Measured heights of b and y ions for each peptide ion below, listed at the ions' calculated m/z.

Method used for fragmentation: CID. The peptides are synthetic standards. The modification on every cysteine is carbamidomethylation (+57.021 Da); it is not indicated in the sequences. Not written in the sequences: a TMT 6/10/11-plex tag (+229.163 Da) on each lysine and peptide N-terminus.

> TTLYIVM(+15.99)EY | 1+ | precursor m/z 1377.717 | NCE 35
432.266 60 b2
545.350 230 b3
708.413 659 b4
821.497 909 b5
920.565 999 b6
1067.601 280 b7
1196.643 619 b8

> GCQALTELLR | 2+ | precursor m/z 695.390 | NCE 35
287.192 80 b1
288.203 60 y2
316.192 90 y5 2+
401.287 480 y3
408.253 20 y7 2+
447.222 120 b2
472.282 20 y8 2+
530.330 90 y4
552.298 10 y9 2+
575.281 300 b3
631.377 180 y5
646.318 500 b4
744.461 160 y6
759.402 509 b5
815.499 230 y7
860.450 250 b6
943.557 200 y8
989.492 999 b7
1102.576 589 b8
1103.588 280 y9
1215.661 500 b9

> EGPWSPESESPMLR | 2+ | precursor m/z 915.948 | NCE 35
359.213 330 b1
416.234 180 b2
513.287 50 b3
516.296 130 y4
523.253 20 y9 2+
603.328 899 y5
699.366 380 b4
732.371 70 y6
736.846 10 y13 2+
786.398 789 b5
819.403 569 y7
883.451 60 b6
948.445 40 y8
1012.494 430 b7
1045.498 999 y9
1099.526 120 b8
1132.530 420 y10
1228.568 609 b9
1315.600 290 b10
1318.610 60 y11
1415.662 270 y12
1472.684 519 y13
1543.694 60 b12
1656.778 140 b13

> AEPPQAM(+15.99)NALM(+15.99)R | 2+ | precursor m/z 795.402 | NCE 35
301.207 125 b1
430.250 999 b2
580.781 125 y10 2+
1160.555 874 y10

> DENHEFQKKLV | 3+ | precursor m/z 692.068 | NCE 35
345.197 289 b1
363.174 67 b4 2+
427.696 133 b5 2+
473.347 111 y4 2+
474.240 200 b2
501.230 89 b6 2+
537.376 178 y5 2+
565.259 44 b7 2+
588.283 355 b3
610.910 999 y6 2+
675.431 400 y7 2+
725.342 222 b4
743.888 466 b8 2+
800.982 222 y9 2+
854.384 333 b5
865.504 400 y10 2+
922.517 44 b9 2+
945.686 111 y4
1001.453 67 b6
1073.745 67 y5
1129.511 44 b7
1220.813 67 y6

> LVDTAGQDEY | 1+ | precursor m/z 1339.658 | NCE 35
442.323 100 b2
557.350 549 b3
658.397 150 b4
729.434 230 b5
786.456 120 b6
914.514 260 b7
997.411 20 y9
1029.541 999 b8
1158.584 589 b9

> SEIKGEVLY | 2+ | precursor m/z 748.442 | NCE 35
317.202 20 b1
446.245 100 b2
458.797 110 b4 2+
487.308 60 b5 2+
551.829 999 b6 2+
559.329 40 b3
601.363 889 b7 2+
657.905 949 b8 2+
916.587 20 b4
937.556 70 y6
1050.640 90 y7
1102.651 40 b6
1179.682 30 y8
1201.719 20 b7